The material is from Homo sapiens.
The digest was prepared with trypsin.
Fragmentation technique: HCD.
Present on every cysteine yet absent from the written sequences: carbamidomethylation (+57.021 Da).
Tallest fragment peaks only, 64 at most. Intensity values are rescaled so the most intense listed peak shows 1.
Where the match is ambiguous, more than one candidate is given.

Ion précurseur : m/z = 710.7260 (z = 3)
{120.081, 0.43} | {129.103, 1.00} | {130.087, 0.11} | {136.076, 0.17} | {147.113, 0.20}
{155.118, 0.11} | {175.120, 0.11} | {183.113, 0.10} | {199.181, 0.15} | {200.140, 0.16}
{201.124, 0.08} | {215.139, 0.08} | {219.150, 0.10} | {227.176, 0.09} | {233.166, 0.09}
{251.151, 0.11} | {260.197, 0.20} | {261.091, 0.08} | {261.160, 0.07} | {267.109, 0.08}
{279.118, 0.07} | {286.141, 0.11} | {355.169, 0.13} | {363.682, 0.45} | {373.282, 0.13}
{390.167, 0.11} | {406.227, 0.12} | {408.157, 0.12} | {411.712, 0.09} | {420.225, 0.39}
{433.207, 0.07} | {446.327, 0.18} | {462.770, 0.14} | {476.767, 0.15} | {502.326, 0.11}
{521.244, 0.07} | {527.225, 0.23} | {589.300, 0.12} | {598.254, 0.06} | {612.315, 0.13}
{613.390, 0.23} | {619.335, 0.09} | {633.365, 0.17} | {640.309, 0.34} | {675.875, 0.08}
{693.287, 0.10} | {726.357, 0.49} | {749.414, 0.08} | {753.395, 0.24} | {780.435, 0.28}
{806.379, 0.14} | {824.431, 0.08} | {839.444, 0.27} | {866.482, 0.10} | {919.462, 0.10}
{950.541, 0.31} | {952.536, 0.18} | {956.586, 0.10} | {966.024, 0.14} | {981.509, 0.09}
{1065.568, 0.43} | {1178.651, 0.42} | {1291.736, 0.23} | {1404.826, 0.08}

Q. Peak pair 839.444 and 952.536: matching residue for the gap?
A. Taking the difference yields 113.092, in agreement with leucine or isoleucine (L/I), residue mass 113.084.

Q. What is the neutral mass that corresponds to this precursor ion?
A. Take the m/z, subtract 1.00728, multiply what remains by 3, and you get 2129.156 Da.

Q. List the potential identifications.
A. KAPYEHLIIDGLFMEILK [99%]

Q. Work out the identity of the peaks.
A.
ion	m/z
immonium F	120.081
y(1)-H2O+	129.103
y(1)-NH3+	130.087
immonium Y	136.076
y(1)+	147.113
b(2)-NH3+	183.113
internal-LI-CO	199.181
b(2)+	200.140
internal-LI	227.176
internal-LF-CO	233.166
internal-HL	251.151
y(2)+	260.197
internal-ME	261.091
internal-LF	261.160
internal-EH	267.109
internal-FM	279.118
internal-IDG	286.141
b(6)-NH3++	355.169
b(6)++	363.682
y(3)+	373.282
internal-PYE	390.167
internal-FME	408.157
b(7)-NH3++	411.712
b(7)++	420.225
internal-DGLF	433.207
b(8)++	476.767
y(4)+	502.326
internal-LFME	521.244
internal-PYEH	527.225
b(5)+	589.300
b(11)++	619.335
y(5)+	633.365
internal-PYEHL	640.309
b(12)++	675.875
b(6)+	726.357
b(13)++	749.414
internal-PYEHLI	753.395
y(6)+	780.435
b(7)+	839.444
y(8)+	950.541
b(8)+	952.536
y(16)++	966.024
y(9)+	1065.568
y(10)+	1178.651
y(11)+	1291.736
y(12)+	1404.826

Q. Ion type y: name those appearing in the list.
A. y1, y2, y3, y4, y5, y6, y8, y9, y10, y11, y12 and y16.

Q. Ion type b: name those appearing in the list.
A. b2, b5, b6, b7, b8, b11, b12 and b13.